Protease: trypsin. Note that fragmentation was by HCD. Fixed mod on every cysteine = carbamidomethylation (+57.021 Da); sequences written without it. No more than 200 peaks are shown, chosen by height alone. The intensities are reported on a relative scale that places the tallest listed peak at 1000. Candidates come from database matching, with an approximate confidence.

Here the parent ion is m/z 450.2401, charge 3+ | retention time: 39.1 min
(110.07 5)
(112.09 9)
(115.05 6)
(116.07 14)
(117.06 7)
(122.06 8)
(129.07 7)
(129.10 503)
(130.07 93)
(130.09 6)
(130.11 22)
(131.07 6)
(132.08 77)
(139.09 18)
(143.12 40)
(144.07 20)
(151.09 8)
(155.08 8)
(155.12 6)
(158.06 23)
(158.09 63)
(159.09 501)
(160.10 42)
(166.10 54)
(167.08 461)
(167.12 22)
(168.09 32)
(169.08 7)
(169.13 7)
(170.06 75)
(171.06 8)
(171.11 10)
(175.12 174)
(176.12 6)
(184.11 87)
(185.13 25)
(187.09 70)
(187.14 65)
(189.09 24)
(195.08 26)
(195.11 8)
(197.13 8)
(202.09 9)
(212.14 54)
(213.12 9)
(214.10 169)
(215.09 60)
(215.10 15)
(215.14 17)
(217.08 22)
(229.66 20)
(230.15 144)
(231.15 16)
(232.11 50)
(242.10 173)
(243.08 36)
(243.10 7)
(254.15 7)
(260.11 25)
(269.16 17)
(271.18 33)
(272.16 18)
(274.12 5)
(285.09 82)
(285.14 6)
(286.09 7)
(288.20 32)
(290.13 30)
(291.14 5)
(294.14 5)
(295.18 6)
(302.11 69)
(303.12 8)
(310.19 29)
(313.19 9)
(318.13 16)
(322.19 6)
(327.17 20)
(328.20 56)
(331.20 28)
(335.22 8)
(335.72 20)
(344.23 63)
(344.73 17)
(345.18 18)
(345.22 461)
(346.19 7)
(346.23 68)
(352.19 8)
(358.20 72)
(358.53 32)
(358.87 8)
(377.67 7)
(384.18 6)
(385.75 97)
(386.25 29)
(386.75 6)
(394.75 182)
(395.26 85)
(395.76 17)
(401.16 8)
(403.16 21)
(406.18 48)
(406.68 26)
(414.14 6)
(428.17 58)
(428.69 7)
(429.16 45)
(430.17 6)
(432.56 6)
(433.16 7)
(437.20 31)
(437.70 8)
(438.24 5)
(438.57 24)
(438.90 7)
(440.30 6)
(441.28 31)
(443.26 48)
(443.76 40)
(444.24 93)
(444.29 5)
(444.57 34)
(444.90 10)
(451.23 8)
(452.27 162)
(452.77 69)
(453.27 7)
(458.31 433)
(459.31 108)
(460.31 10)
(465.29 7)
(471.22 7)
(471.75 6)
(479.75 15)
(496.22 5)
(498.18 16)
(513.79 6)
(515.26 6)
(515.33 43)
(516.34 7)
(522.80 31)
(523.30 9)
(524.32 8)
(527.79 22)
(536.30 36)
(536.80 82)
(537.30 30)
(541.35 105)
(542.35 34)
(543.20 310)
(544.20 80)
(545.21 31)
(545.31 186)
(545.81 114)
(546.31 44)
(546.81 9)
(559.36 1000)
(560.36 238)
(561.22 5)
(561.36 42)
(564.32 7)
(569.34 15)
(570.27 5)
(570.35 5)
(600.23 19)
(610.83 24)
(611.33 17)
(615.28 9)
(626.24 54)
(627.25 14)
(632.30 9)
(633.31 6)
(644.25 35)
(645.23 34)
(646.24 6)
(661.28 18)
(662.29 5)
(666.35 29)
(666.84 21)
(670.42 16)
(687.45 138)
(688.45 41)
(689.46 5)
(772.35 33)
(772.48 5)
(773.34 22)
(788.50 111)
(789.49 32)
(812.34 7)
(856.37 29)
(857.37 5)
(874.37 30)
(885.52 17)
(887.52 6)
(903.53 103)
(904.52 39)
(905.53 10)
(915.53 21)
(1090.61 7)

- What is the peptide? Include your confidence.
  QMWDTKTLGLR
Confidence: 0.99

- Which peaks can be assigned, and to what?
    175.12 y1 +R
  288.20 y2 +L
  345.22 y3 +G
  458.31 y4 +L
  229.66 y4^2
  559.36 y5 +T
  687.45 y6 +K
  344.23 y6^2
  788.50 y7 +T
  394.75 y7^2
  903.53 y8 +D
  452.27 y8^2
  545.31 y9^2 +W
  610.83 y10^2 +M
  260.11 b2 +QM
  561.22 b4 +WD
  158.09 y1-17
  271.18 y2-17
  328.20 y3-17
  440.30 y4-18
  441.28 y4-17
  541.35 y5-18
  670.42 y6-17
  335.22 y6-18^2
  335.72 y6-17^2
  385.75 y7-18^2
  885.52 y8-18
  443.26 y8-18^2
  536.30 y9-18^2
  536.80 y9-17^2
  242.10 b2-18
  243.08 b2-17
  428.17 b3-18
  429.16 b3-17
  543.20 b4-18
  644.25 b5-18
  645.23 b5-17
  772.35 b6-18
  874.37 b7-17
  437.20 b7-18^2
  232.11 a2
  444.24 precursor-18^3
  143.12 int. LG-28
  171.11 int. LG
  187.14 int. TL-28
  189.09 int. DT-28
  197.13 int. TL-18
  212.14 int. TK-18
  215.14 int. TL
  217.08 int. DT
  230.15 int. TK
  254.15 int. TLG-18
  272.16 int. TLG
  274.12 int. WD-28
  290.13 int. MW-28
  302.11 int. WD
  313.19 int. TKT-18
  318.13 int. MW
  327.17 int. DTK-18
  331.20 int. TKT
  345.18 int. DTK
  403.16 int. WDT
  433.16 int. MWD
  112.09 immonium R-17
  159.09 immonium W
  160.10 immonium W M+1
  176.12 y1 M+1
  231.15 int. TK M+1
  243.10 b2-18 M+1
  291.14 int. MW-28 M+1
  303.12 int. WD M+1
  344.73 y6^2 M+1
  346.23 y3 M+1
  386.25 y7-18^2 M+1
  386.75 y7-18^2 M+2
  395.26 y7^2 M+1
  395.76 y7^2 M+2
  437.70 b7-18^2 M+1
  443.76 y8-18^2 M+1
  444.57 precursor-18^3 M+1
  444.90 precursor-18^3 M+2
  452.77 y8^2 M+1
  453.27 y8^2 M+2
  459.31 y4 M+1
  460.31 y4 M+2
  537.30 y9-17^2 M+1
  542.35 y5-18 M+1
  544.20 b4-18 M+1
  545.21 b4-18 M+2
  545.81 y9^2 M+1
  546.31 y9^2 M+2
  546.81 y9^2 M+3
  560.36 y5 M+1
  561.36 y5 M+2
  611.33 y10^2 M+1
  646.24 b5-17 M+1
  688.45 y6 M+1
  689.46 y6 M+2
  904.52 y8 M+1
  905.53 y8 M+2

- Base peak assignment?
  m/z: 559.36 | Ion: y5 | Description: the last 5 residues (TLGLR), charge 1+